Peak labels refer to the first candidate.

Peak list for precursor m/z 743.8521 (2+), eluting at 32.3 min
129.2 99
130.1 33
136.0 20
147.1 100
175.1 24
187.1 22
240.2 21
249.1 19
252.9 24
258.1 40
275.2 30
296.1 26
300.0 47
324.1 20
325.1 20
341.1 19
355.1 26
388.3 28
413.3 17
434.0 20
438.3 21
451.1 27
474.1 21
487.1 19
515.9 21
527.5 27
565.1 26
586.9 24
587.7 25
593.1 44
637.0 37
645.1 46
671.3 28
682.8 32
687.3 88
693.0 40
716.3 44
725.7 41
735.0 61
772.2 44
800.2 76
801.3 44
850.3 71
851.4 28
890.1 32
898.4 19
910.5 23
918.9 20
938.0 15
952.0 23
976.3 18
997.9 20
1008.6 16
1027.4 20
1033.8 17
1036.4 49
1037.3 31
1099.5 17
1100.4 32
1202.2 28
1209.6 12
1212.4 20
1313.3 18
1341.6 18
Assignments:
* 136.0 = immonium Y
* 147.1 = y1
* 275.2 = y2
* 296.1 = b3-H2O
* 388.3 = y3
* 451.1 = b4
* 637.0 = b5
* 645.1 = y10^2
* 687.3 = y6
* 735.0 = precursor-H2O^2
* 800.2 = b6
* 801.3 = b6+i
* 850.3 = y7
* 851.4 = y7+i
* 1036.4 = y8
* 1037.3 = y8+i
* 1099.5 = b9
* 1212.4 = b10
Likeliest peptide: TPDHWYPSDLQK
Conf.: 99%
Other candidates: -
Modified residues: none
Calculated monoisotopic mass: 1485.6888 Da
Matched intensity: 39%
Bond coverage: 7 of 11
Order taken from the database: T1-P2, D3-H4, P7-D9

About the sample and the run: Source organism: Xenopus laevis. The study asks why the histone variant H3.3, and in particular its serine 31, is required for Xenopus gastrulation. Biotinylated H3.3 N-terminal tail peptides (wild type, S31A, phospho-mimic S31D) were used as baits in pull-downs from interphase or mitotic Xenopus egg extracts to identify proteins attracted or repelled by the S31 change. Sample details: material: egg extract; extract: biotinylated H3.3 N-terminal tail peptide pull-down, streptavidin beads. The peptides come from proteins digested with trypsin. Tandem mass spectra were obtained on Orbitrap Fusion by means of HCD fragmentation. Fragment tolerance: 0.5 m/z.